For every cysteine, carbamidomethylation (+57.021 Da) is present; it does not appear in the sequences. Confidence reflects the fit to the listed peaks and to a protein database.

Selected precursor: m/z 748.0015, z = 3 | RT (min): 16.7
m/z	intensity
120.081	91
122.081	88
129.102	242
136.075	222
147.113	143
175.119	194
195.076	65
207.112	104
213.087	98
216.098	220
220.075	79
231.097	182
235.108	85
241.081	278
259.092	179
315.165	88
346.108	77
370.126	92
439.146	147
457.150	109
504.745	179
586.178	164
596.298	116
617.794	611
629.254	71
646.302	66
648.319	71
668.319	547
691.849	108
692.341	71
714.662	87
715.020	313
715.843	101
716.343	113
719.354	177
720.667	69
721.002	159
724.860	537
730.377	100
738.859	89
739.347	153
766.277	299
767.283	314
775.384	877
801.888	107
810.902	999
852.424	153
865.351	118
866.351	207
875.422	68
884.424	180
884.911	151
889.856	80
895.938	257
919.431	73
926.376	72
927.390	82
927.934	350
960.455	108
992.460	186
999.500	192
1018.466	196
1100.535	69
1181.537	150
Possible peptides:
1. EEESM[Oxidation]ATLTPEEREQYQR [0.99]
Formula: C91H144N26O38S; Calculated monoisotopic mass: 2240.9856 Da; Cleavages seen: 10 of 17; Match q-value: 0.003; Measured neutral mass: 2240.983 Da; Specificity: one end was not made by the enzyme; Order taken from the database: P10-E11, E12-Q17
Matched peaks:
175.119,y1
504.745,y7²⁺
617.794,y9²⁺
668.319,y10²⁺
724.860,y11²⁺
775.384,y12²⁺
810.902,y13²⁺
884.424,y14²⁺
927.934,y15²⁺
992.460,y16²⁺
259.092,b2
716.343,y11-NH3²⁺
852.424,y14-CH4SO²⁺
875.422,y14-H2O²⁺
895.938,y15-CH4SO²⁺
919.431,y15-NH3²⁺
960.455,y16-CH4SO²⁺
241.081,b2-H2O
370.126,b3-H2O
231.097,a2
136.075,immonium Y

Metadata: The enzyme used for digestion was trypsin. Fragmentation: HCD.